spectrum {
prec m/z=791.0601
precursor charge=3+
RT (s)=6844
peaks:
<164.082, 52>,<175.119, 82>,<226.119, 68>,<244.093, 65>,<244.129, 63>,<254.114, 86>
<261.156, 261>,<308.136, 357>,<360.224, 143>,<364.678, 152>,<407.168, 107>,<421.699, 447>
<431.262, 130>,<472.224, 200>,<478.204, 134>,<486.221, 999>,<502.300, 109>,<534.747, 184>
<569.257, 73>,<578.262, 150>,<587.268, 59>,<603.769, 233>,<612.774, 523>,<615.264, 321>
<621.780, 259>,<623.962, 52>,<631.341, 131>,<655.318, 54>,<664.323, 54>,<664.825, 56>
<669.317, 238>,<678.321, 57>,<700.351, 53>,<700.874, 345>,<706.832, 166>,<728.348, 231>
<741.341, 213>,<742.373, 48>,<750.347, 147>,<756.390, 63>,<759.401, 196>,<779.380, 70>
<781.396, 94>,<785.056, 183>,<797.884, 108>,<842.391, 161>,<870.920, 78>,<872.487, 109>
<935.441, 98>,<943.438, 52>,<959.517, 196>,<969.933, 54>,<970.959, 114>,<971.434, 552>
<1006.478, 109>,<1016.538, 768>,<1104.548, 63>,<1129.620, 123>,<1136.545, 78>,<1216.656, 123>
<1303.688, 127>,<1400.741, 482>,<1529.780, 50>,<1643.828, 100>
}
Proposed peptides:
- (+26.02)-HGGEAHINEPSSIGSLQEAAVNK, probability 80%
Measured neutral mass: 2370.158 Da
Identified fragments: 164.082 -> b1, 244.093 -> internal NE, 244.129 -> y2-NH3, 261.156 -> y2, 308.136 -> b6²⁺, 360.224 -> y3, 364.678 -> b7²⁺, 407.168 -> b4, 421.699 -> b8²⁺, 431.262 -> y4, 478.204 -> b5, 486.221 -> b9²⁺, 502.300 -> y5, 534.747 -> b10²⁺, 569.257 -> b11-H2O²⁺, 578.262 -> b11²⁺, 587.268 -> a6, 612.774 -> b12-H2O²⁺, 615.264 -> b6, 621.780 -> b12²⁺, 631.341 -> y6, 669.317 -> b13-H2O²⁺, 678.321 -> b13²⁺, 700.351 -> a7, 700.874 -> y14²⁺, 706.832 -> b14²⁺, 728.348 -> b7, 741.341 -> b15-H2O²⁺, 742.373 -> y7-NH3, 750.347 -> b15²⁺, 756.390 -> y15-H2O²⁺, 759.401 -> y7, 785.056 -> prec-H2O³⁺, 797.884 -> b16-H2O²⁺, 842.391 -> b8, 870.920 -> b17²⁺, 872.487 -> y8, 935.441 -> b18²⁺, 943.438 -> a9, 959.517 -> y9, 970.959 -> b19²⁺, 971.434 -> b9, 1006.478 -> b20²⁺, 1016.538 -> y10, 1104.548 -> y22²⁺, 1129.620 -> y11, 1216.656 -> y12, 1303.688 -> y13, 1400.741 -> y14, 1529.780 -> y15, 1643.828 -> y16

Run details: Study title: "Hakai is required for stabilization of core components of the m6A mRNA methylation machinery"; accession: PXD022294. Material from Drosophila melanogaster was analysed. Recorded for this sample: strain: S2R+; material: cells; genotype: control knockdown (lacZ dsRNA). Proteolysis was carried out with trypsin. Mass spectrometer Q Exactive Plus, fragmentation HCD.